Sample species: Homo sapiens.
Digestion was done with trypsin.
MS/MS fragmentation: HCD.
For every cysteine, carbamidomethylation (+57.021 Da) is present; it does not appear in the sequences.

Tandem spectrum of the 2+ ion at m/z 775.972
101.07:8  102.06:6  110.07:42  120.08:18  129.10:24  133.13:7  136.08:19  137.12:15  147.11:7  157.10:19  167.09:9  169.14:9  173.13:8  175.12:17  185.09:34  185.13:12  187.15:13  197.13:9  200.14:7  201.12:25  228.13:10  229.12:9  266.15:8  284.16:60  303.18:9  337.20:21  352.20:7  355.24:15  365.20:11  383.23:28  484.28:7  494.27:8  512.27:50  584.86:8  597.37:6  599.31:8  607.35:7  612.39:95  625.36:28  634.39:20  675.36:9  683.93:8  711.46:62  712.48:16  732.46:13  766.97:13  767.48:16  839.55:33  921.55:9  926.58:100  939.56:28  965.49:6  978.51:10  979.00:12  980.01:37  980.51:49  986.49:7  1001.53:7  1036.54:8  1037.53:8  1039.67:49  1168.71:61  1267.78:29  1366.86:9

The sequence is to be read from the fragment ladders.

At charge 2+, a precursor m/z of 775.972 gives a neutral mass of 1549.929 Da.

y ions read from the C-terminal end; the starting point is water plus a proton (19.018):
y1 175.12: +156.10 = R
y2 303.18: +128.06 = Q
y? 612.39: +309.21 = a gap, left open
y? 711.46: +99.07 = V
y? 839.55: +128.09 = K
y? 926.58: +87.03 = S
y? 1039.67: +113.09 = L/I
y? 1168.71: +129.04 = E
y? 1267.78: +99.07 = V
y? 1366.86: +99.08 = V
From: last y ion; to: whole peptide (MH+); difference: 184.08 = a gap that could be P + S

From the N-terminus, the b series, with one proton (1.007) as its origin:
b2 185.09: +184.08 = a gap that could be P + S
b3 284.16: +99.07 = V
b4 383.23: +99.07 = V
b5 512.27: +129.04 = E
b6 625.36: +113.09 = L/I
b? 939.56: +314.20 = a gap, left open

Sequence with mass gaps: (184.08 Da)VVELSKV(309.21 Da)QR. Read L as L or I.

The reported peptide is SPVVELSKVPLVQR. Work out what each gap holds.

184.08 Da is SP, whose residues add up to 184.085.
309.21 Da is PLV, whose residues add up to 309.205.
Peptide mass: 1549.919 Da (calculated).

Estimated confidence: 0.99
Annotated peaks: 101.07 is imm(Q) | 102.06 is imm(E) | 157.10 is a2+ | 169.14 is internal PV-CO | 173.13 is internal LS-CO | 175.12 is y1+ | 185.09 is b2+ | 197.13 is internal PV | 200.14 is internal VQ-CO | 201.12 is internal LS | 228.13 is internal VQ | 229.12 is internal VE | 266.15 is b3-H2O+ | 284.16 is b3+ | 303.18 is y2+ | 355.24 is a4+ | 383.23 is b4+ | 484.28 is a5+ | 494.27 is b5-H2O+ | 512.27 is b5+ | 584.86 is y10++ | 597.37 is a6+ | 607.35 is b6-H2O+ | 612.39 is y5+ | 625.36 is b6+ | 634.39 is y11++ | 683.93 is y12++ | 711.46 is y6+ | 732.46 is y13++ | 766.97 is parent-H2O++ | 839.55 is y7+ | 921.55 is b9-H2O+ | 926.58 is y8+ | 939.56 is b9+ | 1039.67 is y9+ | 1168.71 is y10+ | 1267.78 is y11+ | 1366.86 is y12+